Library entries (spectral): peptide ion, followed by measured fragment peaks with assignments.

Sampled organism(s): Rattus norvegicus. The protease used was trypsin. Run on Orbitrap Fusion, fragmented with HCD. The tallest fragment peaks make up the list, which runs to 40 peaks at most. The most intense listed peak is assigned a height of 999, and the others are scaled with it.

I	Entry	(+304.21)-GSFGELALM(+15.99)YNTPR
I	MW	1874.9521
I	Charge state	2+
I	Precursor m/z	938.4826
mz I annotation
173.502 69
175.119 57 y1
230.170 133
233.180 60
255.145 178 y2-NH3
272.172 207 y2
305.215 85 cleaved tag
356.193 99 y3-NH3
362.236 124 b1
427.230 84
448.246 46
449.268 108 b2
451.320 74
483.765 78
487.262 47 y4
548.373 149
568.341 85 a3
596.337 77 b3
650.326 66 y5
653.358 53 b4
733.364 57 y6-CH4SO
782.401 214 b5
870.966 73
871.447 75
884.471 65
895.485 132 b6
906.484 999 p-CH4SO^2+
917.484 62 y8-CH4SO
930.971 47
966.522 199 b7
1030.568 93 y9-CH4SO
1079.606 99 b8
1216.632 64 y11-CH4SO
1363.701 49 y12-CH4SO
1638.823 46
1650.826 136
1651.826 198
1654.837 144
1655.840 183
1656.845 248
Conf.: 99%

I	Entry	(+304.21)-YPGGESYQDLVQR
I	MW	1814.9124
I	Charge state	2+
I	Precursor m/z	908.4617
mz I annotation
136.076 63 Y immonium
173.498 72
175.119 211 y1
230.170 160
233.180 51
244.093 43 int. QD
248.194 54
286.151 94 y2-NH3
303.177 85 y2
304.230 59
305.214 373 cleaved tag
341.145 92 int. PGGE
402.246 43 y3
434.257 64
440.283 641 a1
451.320 52
468.278 999 b1
515.330 713 y4
630.357 70 y5
718.449 44
719.299 65
808.415 83 b5
816.316 43
834.326 153
877.437 51 b6-H2O
895.447 69 b6
921.478 53 y7
1008.510 174 y8
1046.479 46
1194.573 43 y10
1251.596 86 y11
1301.597 66 b9
1331.625 73 y12-NH3
1348.648 872 y12
1511.710 56
1586.756 44
1654.783 113
1655.783 171
1659.795 122
1660.801 276
Conf.: 99%

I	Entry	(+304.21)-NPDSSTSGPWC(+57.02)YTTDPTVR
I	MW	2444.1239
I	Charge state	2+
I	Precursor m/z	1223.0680
mz I annotation
138.055 21
173.501 72
175.119 87 y1
199.108 29 int. PT
230.170 38
233.180 38
251.204 15
257.161 13 y2-NH3
274.188 24 y2
280.166 20
304.231 14
305.215 70 cleaved tag
375.236 16 y3
391.263 82 a1
418.255 18
419.258 375 b1
428.262 29
451.320 18
454.278 41 y4-H2O
455.262 69 y4-NH3
472.288 999 y4
516.311 13 b2
570.289 15 y5-NH3
593.492 14
631.337 104 b3
688.363 14 y6
718.370 19 b4
789.409 29 y7
805.401 28 b5
906.445 18 b6
952.472 20 y8
993.477 15 b7
1050.502 27 b8
1112.498 14 y9
1215.060 15
1264.695 16
1452.659 25 y12
1539.687 16 y13
1640.735 13 y14
1814.804 32 y16
Conf.: 99%